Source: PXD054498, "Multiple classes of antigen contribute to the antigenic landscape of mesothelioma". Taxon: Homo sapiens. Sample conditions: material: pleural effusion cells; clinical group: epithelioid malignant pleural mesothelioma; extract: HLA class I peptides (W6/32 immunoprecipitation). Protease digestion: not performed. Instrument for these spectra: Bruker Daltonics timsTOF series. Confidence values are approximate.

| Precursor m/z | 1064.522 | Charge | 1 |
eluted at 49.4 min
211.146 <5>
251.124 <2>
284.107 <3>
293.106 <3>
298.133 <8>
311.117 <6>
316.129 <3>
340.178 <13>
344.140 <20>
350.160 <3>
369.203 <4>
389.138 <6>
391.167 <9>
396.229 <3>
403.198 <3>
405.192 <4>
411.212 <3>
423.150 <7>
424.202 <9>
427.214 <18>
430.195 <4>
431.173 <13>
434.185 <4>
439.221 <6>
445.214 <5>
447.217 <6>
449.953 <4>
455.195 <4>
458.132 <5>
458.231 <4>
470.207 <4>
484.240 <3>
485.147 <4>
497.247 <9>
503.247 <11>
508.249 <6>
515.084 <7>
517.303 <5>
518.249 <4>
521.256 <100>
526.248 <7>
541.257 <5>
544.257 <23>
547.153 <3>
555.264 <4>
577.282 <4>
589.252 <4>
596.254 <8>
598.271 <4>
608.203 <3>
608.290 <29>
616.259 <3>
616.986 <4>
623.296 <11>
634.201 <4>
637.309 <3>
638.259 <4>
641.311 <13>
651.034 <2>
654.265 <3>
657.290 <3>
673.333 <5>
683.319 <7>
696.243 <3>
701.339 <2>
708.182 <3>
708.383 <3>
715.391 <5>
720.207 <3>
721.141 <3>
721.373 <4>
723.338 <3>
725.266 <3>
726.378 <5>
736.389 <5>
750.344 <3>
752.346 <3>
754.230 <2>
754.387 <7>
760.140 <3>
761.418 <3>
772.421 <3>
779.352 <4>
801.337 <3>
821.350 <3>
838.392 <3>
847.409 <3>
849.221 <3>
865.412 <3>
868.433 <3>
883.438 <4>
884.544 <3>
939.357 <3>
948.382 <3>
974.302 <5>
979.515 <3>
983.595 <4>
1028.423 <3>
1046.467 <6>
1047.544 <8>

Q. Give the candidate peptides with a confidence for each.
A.
1. DLDLSPLEY (prob. 90%)

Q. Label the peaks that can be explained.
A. 211.146 -> internal-PL, 293.106 -> y2-H2O, 311.117 -> y2, 340.178 -> internal-PLE, 344.140 -> b3, 424.202 -> y3, 427.214 -> internal-SPLE, 439.221 -> b4-H2O, 503.247 -> y4-H2O, 521.256 -> y4, 526.248 -> b5-H2O, 544.257 -> b5, 608.290 -> y5, 623.296 -> b6-H2O, 641.311 -> b6, 721.373 -> y6, 736.389 -> b7-H2O, 754.387 -> b7, 865.412 -> b8-H2O, 883.438 -> b8, 1046.467 -> precursor-H2O

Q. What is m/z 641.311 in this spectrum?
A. m/z 641.311 is assigned as b6, that is, the first 6 residues (DLDLSP), charge 1+.

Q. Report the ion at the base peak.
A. The peak at m/z 521.256 is assigned to y4, which represents the last 4 residues (PLEY), charge 1+.